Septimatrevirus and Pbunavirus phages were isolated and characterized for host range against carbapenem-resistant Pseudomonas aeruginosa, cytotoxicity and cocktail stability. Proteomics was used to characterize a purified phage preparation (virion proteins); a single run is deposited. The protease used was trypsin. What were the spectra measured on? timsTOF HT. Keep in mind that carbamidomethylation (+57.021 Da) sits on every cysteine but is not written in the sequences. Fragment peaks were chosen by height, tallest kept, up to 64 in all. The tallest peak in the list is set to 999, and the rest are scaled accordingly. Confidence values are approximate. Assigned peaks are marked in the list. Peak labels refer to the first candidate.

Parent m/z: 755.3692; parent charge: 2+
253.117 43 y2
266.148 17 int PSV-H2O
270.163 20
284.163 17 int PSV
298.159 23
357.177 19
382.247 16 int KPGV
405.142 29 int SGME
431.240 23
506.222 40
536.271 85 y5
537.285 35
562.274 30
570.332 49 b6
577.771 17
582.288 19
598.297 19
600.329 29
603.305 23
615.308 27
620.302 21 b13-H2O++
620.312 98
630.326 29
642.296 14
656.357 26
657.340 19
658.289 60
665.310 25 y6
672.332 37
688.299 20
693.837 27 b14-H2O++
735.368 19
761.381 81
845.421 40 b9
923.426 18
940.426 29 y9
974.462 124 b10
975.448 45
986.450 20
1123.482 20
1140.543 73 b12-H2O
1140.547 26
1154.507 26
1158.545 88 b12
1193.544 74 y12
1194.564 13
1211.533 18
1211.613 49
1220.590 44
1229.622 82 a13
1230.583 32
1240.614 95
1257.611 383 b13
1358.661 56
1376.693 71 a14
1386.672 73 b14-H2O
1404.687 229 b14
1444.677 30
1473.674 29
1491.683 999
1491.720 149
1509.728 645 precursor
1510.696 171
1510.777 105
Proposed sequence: TSKPGVSGMEPSVFS
Confidence: 0.99
Could also be: none found
Elemental formula: C65H104N16O23S | Precursor error: +3.8 ppm | Intensity explained: 46% | Protein match: Uncharacterized protein (A0A6M4B9T0) | Order taken from the database: T1-K3, P4-V6, S7-M9, P11-S12